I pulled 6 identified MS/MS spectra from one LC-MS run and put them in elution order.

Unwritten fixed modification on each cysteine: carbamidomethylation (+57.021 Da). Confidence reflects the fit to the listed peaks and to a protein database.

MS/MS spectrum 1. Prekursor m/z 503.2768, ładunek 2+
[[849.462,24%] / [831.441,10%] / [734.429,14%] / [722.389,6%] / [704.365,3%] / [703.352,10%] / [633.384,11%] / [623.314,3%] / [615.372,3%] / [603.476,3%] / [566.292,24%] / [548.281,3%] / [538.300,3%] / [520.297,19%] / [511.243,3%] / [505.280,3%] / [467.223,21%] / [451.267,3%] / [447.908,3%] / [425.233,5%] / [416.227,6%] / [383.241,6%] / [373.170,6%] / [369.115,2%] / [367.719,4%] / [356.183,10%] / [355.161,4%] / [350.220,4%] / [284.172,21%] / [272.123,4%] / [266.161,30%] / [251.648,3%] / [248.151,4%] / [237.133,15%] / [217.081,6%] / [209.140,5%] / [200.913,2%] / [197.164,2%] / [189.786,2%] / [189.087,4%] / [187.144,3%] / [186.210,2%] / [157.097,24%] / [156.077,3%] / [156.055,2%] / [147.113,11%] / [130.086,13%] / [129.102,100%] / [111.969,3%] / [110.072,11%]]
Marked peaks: 110.072 -> imm. H, 129.102 -> a2, 130.086 -> y1-NH3, 147.113 -> y1, 157.097 -> b2, 189.087 -> int(DT-CO), 209.140 -> int(HV-CO), 217.081 -> int(DT), 237.133 -> int(HV), 266.161 -> y2-H2O, 272.123 -> b3, 284.172 -> y2, 350.220 -> int(IHV), 355.161 -> b4-H2O, 367.719 -> y6^2, 373.170 -> b4, 383.241 -> y3, 416.227 -> y7-H2O^2, 425.233 -> y7^2, 451.267 -> int(TIHV), 467.223 -> int(DTIH), 520.297 -> y4, 623.314 -> b6, 633.384 -> y5, 722.389 -> b7, 734.429 -> y6, 831.441 -> y7-H2O, 849.462 -> y7
Hits:
- GVDTIHVHK, probability 99%
Monoisotopic mass: 1004.5403 Da; Stretches of unproven order: G1-V2

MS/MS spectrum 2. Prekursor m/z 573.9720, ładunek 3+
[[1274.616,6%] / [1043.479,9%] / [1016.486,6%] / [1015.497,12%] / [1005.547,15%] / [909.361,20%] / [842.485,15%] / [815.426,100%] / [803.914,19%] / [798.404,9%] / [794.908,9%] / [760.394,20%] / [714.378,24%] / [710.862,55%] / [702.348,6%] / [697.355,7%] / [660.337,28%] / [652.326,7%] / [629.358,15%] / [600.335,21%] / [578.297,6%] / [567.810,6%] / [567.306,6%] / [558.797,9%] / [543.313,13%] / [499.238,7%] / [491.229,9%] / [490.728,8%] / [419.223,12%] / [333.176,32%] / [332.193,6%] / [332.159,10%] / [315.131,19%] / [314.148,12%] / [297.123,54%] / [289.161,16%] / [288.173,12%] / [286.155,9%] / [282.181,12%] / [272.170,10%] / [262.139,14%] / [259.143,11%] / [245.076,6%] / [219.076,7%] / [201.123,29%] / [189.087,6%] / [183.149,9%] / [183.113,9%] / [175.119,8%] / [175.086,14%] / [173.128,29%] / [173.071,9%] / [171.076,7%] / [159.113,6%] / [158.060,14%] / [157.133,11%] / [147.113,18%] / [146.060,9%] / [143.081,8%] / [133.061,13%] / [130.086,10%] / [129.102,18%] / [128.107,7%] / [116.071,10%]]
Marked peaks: 129.102 -> y1-H2O, 130.086 -> y1-NH3, 147.113 -> y1, 173.128 -> a2, 183.113 -> b2-H2O, 201.123 -> b2, 282.181 -> b3-H2O, 315.131 -> int(GEQ), 332.193 -> y3, 419.223 -> y4, 558.797 -> y10-NH3^2, 567.306 -> y10^2, 567.810 -> y10^2 13C, 629.358 -> y6, 660.337 -> y12^2, 697.355 -> b7-H2O, 702.348 -> y13-NH3^2, 710.862 -> y13^2, 760.394 -> y14^2, 794.908 -> y15-H2O^2, 803.914 -> y15^2, 842.485 -> y8, 1005.547 -> y9
Hits:
- LSVTGEQYGRPISGQK, probability 99%
Monoisotopic mass: 1718.8951 Da; Stretches of unproven order: G5-E6, G9-R10, P11-I12, G14-Q15

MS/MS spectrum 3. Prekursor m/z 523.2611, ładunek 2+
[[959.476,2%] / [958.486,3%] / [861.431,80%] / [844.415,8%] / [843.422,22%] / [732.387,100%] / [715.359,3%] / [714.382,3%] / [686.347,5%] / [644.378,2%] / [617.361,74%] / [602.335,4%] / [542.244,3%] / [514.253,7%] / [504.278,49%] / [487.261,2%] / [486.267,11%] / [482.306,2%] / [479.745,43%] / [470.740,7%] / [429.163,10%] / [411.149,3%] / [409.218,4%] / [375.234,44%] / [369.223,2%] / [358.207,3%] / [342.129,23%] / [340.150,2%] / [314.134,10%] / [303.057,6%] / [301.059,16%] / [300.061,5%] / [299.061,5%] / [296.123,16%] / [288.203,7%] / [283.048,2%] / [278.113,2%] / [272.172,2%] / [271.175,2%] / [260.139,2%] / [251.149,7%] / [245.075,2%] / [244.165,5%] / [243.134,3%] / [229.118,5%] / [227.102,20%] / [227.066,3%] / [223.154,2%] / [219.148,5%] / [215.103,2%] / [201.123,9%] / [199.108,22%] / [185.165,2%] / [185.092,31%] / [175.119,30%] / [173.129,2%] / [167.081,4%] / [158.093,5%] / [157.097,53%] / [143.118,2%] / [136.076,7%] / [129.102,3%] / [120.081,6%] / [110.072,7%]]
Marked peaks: 157.097 -> a2, 158.093 -> y1-NH3, 167.081 -> b2-H2O, 173.129 -> int(SL-CO), 175.119 -> y1, 185.092 -> b2, 199.108 -> int(PE-CO), 201.123 -> int(SL), 227.066 -> int(ED-H2O), 227.102 -> int(PE), 229.118 -> int(DL), 243.134 -> int(LE), 245.075 -> int(ED), 271.175 -> y2-NH3, 288.203 -> y2, 296.123 -> b3-H2O, 314.134 -> b3, 342.129 -> int(PED), 358.207 -> y3-NH3, 375.234 -> y3, 411.149 -> b4-H2O, 429.163 -> b4, 470.740 -> y8-H2O^2, 479.745 -> y8^2, 486.267 -> y4-H2O, 504.278 -> y4, 514.253 -> precursor-H2O^2, 542.244 -> b5, 617.361 -> y5, 714.382 -> y6-H2O, 715.359 -> y6-NH3, 732.387 -> y6, 843.422 -> y7-H2O, 861.431 -> y7, 958.486 -> y8
Hits:
- SPEDLESLR, probability 99%
Monoisotopic mass: 1044.5088 Da; Stretches of unproven order: none

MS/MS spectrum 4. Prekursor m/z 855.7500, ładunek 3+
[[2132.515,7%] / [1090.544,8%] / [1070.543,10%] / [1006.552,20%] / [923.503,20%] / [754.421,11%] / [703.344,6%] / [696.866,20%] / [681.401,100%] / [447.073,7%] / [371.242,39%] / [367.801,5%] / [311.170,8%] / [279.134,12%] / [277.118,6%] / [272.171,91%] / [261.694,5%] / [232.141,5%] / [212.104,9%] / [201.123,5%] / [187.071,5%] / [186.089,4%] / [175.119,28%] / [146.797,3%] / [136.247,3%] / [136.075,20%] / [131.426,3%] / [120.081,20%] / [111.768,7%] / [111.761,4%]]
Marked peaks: 136.075 -> imm. Y, 175.119 -> y1, 187.071 -> b2, 212.104 -> int(PN), 272.171 -> y2, 311.170 -> int(PNV), 371.242 -> y3, 681.401 -> y6, 923.503 -> y8, 1070.543 -> y9
Hits:
- GELPHDQDVVEYIM[Oxidation]NQPNVVPR, probability 90%
Monoisotopic mass: 2564.2329 Da; Stretches of unproven order: G1-E2, L3-I13, N15-Q16, P17-V19

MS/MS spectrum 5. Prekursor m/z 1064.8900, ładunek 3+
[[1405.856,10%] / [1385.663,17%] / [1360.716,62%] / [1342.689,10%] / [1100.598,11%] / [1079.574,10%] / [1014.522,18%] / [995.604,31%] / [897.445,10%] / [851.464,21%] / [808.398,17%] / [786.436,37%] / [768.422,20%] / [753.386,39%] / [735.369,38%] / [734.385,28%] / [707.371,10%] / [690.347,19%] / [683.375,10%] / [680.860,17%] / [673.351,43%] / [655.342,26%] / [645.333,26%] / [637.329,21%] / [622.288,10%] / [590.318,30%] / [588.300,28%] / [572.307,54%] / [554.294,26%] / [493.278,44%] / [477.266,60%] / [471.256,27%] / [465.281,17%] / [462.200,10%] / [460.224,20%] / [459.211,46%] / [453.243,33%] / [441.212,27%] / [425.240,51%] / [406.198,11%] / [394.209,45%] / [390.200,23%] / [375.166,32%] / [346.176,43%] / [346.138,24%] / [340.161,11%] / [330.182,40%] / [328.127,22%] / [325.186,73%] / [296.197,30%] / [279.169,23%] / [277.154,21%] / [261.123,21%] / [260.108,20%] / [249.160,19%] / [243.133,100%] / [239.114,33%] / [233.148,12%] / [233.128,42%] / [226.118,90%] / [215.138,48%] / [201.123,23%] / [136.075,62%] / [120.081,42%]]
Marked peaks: 120.081 -> imm. F, 136.075 -> imm. Y, 201.123 -> int(SI), 215.138 -> a2, 226.118 -> int(PQ), 233.128 -> int(YP-CO), 233.148 -> y2, 239.114 -> int(TH), 243.133 -> b2, 249.160 -> int(IY-CO), 261.123 -> int(YP), 277.154 -> int(IY), 325.186 -> int(PQV), 340.161 -> int(TTH), 375.166 -> int(PYN), 390.200 -> b3, 394.209 -> int(PAPQ), 425.240 -> int(VVEP), 441.212 -> int(TTHT), 453.243 -> y4-H2O, 462.200 -> int(PYNS), 471.256 -> y4, 493.278 -> int(PAPQV), 554.294 -> y5-H2O, 572.307 -> y5, 590.318 -> b5, 655.342 -> y6-H2O, 673.351 -> y6, 680.860 -> y12^2, 735.369 -> b6-H2O, 753.386 -> b6, 768.422 -> y7-H2O, 786.436 -> y7, 1014.522 -> y19-H2O^2, 1100.598 -> y10, 1342.689 -> y12-H2O, 1360.716 -> y12
Hits:
- LEFSIYPAPQVSTAVVEPYNSILTTHTTL isolated at M+1, probability 90%
Monoisotopic mass: 3190.6438 Da; Stretches of unproven order: L1-E2, S4-I5, P7-E17, P18-Y19, N20-I22, H26-T27, T28-L29

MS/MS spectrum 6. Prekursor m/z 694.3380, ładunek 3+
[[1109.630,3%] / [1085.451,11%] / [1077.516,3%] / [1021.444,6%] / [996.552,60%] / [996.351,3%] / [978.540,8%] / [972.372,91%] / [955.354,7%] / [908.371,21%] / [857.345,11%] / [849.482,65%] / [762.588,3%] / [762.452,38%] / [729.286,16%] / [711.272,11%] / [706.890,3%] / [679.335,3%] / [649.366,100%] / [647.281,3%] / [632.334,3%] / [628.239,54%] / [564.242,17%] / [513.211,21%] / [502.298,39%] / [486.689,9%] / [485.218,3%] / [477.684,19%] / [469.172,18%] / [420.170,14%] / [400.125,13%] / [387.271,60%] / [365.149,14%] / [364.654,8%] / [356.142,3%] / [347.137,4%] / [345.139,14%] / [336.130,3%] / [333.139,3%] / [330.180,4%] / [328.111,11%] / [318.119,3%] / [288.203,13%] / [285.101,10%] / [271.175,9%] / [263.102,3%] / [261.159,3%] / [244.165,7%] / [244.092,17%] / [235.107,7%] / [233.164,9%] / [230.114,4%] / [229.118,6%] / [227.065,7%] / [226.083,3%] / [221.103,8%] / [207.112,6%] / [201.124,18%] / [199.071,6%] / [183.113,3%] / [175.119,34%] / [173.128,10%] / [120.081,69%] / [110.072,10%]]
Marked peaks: 110.072 -> imm. H, 120.081 -> imm. F, 173.128 -> int(SL-CO), 175.119 -> y1, 183.113 -> int(SL-H2O), 201.124 -> int(SL), 207.112 -> int(FS-CO), 221.103 -> b2-CH4SO, 229.118 -> int(DL), 230.114 -> int(TQ), 233.164 -> int(IF-CO), 235.107 -> int(FS), 244.092 -> int(QD), 261.159 -> int(IF), 263.102 -> int(FD), 271.175 -> y2-NH3, 285.101 -> b2, 288.203 -> y2, 336.130 -> b3-CH4SO, 345.139 -> int(DTQ), 356.142 -> b6-H2O^2, 365.149 -> b6^2, 387.271 -> y3, 400.125 -> b3, 420.170 -> b7-H2O^2, 477.684 -> b8-H2O^2, 485.218 -> a4, 486.689 -> b8^2, 502.298 -> y4, 513.211 -> b4, 564.242 -> b5-CH4SO, 628.239 -> b5, 632.334 -> y5-NH3, 649.366 -> y5, 711.272 -> b6-H2O, 729.286 -> b6, 762.452 -> y6, 849.482 -> y7, 857.345 -> b7, 908.371 -> b8-CH4SO, 955.354 -> b8-NH3, 972.372 -> b8, 978.540 -> y8-H2O, 996.552 -> y8, 1085.451 -> b9, 1109.630 -> y9
Hits:
- HM[Oxidation]DLDTQDIFSLFDVLR, probability 99%
Monoisotopic mass: 2079.9935 Da; Stretches of unproven order: H1-M2

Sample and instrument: Source species: Homo sapiens. Fragmented using HCD.